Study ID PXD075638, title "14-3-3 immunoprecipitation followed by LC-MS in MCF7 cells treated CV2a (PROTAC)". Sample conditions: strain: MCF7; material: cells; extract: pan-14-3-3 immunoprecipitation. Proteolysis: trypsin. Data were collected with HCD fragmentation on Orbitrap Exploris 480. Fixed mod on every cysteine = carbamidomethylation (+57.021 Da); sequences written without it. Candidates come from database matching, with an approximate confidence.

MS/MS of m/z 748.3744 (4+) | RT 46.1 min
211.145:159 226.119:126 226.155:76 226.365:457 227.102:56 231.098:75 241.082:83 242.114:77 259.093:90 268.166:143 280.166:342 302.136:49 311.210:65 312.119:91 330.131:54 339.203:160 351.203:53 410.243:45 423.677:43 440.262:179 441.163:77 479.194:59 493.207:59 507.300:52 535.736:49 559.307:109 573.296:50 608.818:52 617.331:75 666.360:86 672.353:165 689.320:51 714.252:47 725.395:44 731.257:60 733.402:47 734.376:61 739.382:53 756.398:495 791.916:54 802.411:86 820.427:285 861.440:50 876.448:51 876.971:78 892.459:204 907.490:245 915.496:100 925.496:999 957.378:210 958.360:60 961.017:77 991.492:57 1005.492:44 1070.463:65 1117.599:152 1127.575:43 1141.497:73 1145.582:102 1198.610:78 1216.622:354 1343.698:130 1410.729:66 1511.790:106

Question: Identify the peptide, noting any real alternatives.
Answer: EEAEESGPQLAPLGAPAPEPKPEPEPPAR - confident

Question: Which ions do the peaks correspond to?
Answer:
  440.262 y4
  666.360 y6
  892.459 y8
  1117.599 y10
  559.307 y10²⁺
  1343.698 y12
  672.353 y12²⁺
  1511.790 y14
  756.398 y14²⁺
  791.916 y15²⁺
  820.427 y16²⁺
  876.971 y17²⁺
  925.496 y18²⁺
  617.331 y18³⁺
  961.017 y19²⁺
  259.093 b2
  330.131 b3
  957.378 b9
  1070.463 b10
  1141.497 b11
  241.082 b2-H2O
  312.119 b3-H2O
  441.163 b4-H2O
  714.252 b7-H2O
  231.098 a2
  302.136 a3
  211.145 int. PL
  226.119 int. PQ
  226.155 int. PK
  227.102 int. PE
  242.114 int. SGP
  268.166 int. PLG
  339.203 int. PQL
  410.243 int. PQLA

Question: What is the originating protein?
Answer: EF-hand domain-containing protein D1 (EFHD1, Q9BUP0), residues 17 to 45.